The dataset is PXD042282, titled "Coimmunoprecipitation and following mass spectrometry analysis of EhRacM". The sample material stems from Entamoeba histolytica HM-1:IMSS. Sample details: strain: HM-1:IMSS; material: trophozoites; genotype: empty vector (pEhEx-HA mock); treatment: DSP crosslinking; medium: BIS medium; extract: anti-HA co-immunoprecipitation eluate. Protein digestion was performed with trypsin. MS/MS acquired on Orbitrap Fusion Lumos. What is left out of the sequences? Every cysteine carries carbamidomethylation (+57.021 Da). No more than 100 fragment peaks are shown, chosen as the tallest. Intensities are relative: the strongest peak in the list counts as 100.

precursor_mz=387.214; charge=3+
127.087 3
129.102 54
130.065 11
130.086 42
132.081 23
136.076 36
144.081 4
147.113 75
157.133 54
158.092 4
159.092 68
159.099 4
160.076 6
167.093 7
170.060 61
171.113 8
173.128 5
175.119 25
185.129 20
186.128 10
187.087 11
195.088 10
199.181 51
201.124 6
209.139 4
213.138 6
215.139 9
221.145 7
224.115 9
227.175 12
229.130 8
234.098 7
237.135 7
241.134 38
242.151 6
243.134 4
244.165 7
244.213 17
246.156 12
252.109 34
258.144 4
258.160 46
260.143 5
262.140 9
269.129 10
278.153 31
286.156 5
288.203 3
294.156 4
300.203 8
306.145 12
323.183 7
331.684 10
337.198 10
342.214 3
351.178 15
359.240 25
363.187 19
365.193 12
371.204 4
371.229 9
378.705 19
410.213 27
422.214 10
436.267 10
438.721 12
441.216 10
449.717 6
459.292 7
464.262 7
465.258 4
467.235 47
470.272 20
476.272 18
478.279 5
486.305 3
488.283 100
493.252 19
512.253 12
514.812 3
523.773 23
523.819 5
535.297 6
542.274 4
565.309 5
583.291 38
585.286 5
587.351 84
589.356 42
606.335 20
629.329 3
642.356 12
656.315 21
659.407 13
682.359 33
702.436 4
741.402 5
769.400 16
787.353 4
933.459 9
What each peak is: {"y1 +K": 147.113, "y2 +M": 278.153, "y3 +Y": 441.216, "y4 +A": 512.253, "y5 +A": 583.291, "y6 +V": 682.359, "y7 2+ +H": 410.213, "y8 2+ +G": 438.721, "y9 +G": 933.459, "y9 2+": 467.235, "y10 2+ +L": 523.773, "b2 +IL": 227.175, "b5 +GGH": 478.279, "y1-H2O": 129.102, "y1-NH3": 130.086, "y2-H2O": 260.143, "a2": 199.181, "internal VAA": 242.151, "internal GGH": 252.109, "internal GHV": 294.156, "internal AAY": 306.145, "internal GGHV": 351.178, "internal LGGH": 365.193, "imm(Y)": 136.076}
Proposed peptide: ILGGHVAAYMK
How sure: 0.99
Formula: C53H86N14O13S
Source protein: 60S ribosomal protein L5, putative (EHI_006860, C4LU56)
Protein positions: 195-205
Taxon: Entamoeba histolytica
Probably co-isolated: ALLLTDK, 2+, precursor 387.24. Ions: b2 185.129, y2 262.140, y3 363.187, y4 476.272, y5 589.356, y6 702.436